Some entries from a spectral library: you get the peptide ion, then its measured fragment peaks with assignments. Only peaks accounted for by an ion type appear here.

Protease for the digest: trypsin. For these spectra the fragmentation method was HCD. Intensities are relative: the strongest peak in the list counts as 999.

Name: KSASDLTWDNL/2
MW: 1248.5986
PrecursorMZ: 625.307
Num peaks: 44
132.101 152 y1
159.091 388 immonium W
228.133 51 y2-H2O
229.117 219 y2-NH3
230.076 201 internal DN
246.144 360 y2
260.138 39 internal TW-CO
287.170 41 b3
288.133 120 internal TW
302.113 169 internal WD
344.144 109 y3-NH3
352.184 39 b7++
356.192 40 b4-H2O
361.171 109 y3
374.202 59 b4
403.160 85 internal TWD
416.155 108 internal WDN
436.218 98 b8-H2O++
445.223 68 b8++
471.219 45 b5-H2O
489.229 153 b5
493.731 48 b9-H2O++
502.737 116 b9++
517.203 42 internal TWDN
530.223 92 y4-NH3
547.250 107 y4
550.753 50 b10-H2O++
551.245 97 b10-NH3++
559.758 71 b10++
584.302 79 b6-H2O
602.313 499 b6
616.299 100 precursor-H2O++
631.271 72 y5-NH3
648.296 55 y5
685.349 283 b7-H2O
703.360 999 b7
861.443 39 a8
871.427 126 b8-H2O
889.438 445 b8
986.454 64 b9-H2O
1004.464 878 b9
1100.494 39 b10-H2O
1101.482 110 b10-NH3
1118.506 334 b10
Certainty: 0.99